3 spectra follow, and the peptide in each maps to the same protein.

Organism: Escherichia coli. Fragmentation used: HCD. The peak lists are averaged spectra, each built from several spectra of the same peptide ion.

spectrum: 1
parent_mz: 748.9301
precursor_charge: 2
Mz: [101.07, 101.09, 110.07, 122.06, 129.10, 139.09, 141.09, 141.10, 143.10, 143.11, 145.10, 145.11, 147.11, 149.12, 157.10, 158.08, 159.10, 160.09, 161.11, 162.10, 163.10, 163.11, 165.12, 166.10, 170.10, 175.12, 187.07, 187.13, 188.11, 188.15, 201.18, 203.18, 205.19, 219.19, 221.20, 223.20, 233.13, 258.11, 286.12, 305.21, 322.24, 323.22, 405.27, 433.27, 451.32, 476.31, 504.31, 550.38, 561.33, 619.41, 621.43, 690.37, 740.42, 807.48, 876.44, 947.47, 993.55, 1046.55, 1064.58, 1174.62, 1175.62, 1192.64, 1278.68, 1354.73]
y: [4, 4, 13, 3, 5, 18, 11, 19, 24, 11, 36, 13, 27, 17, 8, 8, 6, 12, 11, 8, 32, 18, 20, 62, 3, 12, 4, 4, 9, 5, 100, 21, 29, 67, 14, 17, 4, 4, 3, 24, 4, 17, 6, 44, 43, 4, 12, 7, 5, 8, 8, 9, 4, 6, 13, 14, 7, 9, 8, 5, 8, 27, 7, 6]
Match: (itraq8)-QAGEGEAVK(itraq8)
P(correct): 0.99
Interpreted peaks:
b1	433.27
y1	451.32
tag ion	305.21
b7	947.47
b6	876.44
b2	504.31
b4	690.37
b8	1046.55
y8	1064.58
y3	621.43
y2	550.38
y7	993.55
y5	807.48
a1	405.27
b3	561.33
imm Q	101.07
prec-NH3++	740.42
internal AGE	258.11
a2	476.31

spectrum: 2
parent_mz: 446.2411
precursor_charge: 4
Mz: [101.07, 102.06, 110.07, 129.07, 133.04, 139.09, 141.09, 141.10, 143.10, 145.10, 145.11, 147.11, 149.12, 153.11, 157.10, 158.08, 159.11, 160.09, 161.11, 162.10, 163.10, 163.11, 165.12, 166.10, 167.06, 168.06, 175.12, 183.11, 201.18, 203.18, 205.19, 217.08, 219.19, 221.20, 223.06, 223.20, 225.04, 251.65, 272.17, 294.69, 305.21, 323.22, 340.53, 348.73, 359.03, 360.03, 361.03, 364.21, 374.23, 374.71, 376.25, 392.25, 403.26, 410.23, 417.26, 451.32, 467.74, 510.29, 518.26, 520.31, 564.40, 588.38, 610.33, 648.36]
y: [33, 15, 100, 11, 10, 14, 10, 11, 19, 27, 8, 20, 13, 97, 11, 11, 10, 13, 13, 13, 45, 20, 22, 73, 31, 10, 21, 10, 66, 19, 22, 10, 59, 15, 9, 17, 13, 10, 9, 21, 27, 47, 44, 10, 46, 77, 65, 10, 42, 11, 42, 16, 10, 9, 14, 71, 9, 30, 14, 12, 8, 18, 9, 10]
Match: (itraq8)-SQQVTDAC(cam)HK(itraq8)
P(correct): 0.99
Interpreted peaks:
imm H	110.07
y1	451.32
imm Q	101.07
tag ion	305.21
y2++	294.69
y2	588.38
b1	392.25
y6++	518.26
b2	520.31
y3++	374.71
b3	648.36
imm C(cam)	133.04
y5++	467.74
y4++	410.23

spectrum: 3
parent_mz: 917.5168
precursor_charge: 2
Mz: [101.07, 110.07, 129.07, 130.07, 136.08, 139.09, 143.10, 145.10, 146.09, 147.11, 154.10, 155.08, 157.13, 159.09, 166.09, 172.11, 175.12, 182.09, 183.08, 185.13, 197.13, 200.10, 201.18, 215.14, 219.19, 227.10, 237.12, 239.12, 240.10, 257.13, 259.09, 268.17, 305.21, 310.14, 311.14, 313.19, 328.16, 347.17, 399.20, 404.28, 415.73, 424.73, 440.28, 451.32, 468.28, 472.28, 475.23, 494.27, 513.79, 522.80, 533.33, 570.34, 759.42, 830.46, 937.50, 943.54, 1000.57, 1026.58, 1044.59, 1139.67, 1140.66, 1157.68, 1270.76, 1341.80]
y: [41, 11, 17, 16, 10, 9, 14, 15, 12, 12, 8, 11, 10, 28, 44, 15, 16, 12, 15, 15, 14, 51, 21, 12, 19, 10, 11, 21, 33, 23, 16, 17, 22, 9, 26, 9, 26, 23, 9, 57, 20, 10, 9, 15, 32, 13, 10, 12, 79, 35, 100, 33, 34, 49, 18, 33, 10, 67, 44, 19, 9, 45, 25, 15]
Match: (itraq8)-VEPEALTLLAQQAF
P(correct): 0.99
Interpreted peaks:
b2	533.33
b7-H2O	1026.58
b1	404.28
b5	830.46
b8	1157.68
b7	1044.59
y1	166.09
imm Q	101.07
b4	759.42
b6	943.54
internal AQQ	328.16
b9	1270.76
y3-H2O	347.17
tag ion	305.21
b8-H2O	1139.67
b10	1341.80
y2	237.12
y4-H2O	475.23
b8-H2O M+1	1140.66
internal AQQA	399.20
internal LAQ	313.19

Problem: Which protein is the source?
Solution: Fumarate hydratase class I, anaerobic (fumB, P14407).

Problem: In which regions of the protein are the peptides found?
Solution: VEPEALTLLAQQAF (42-55), QAGEGEAVK (352-360), SQQVTDACHK (467-476).

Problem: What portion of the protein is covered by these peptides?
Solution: 33 of 548 residues (6%).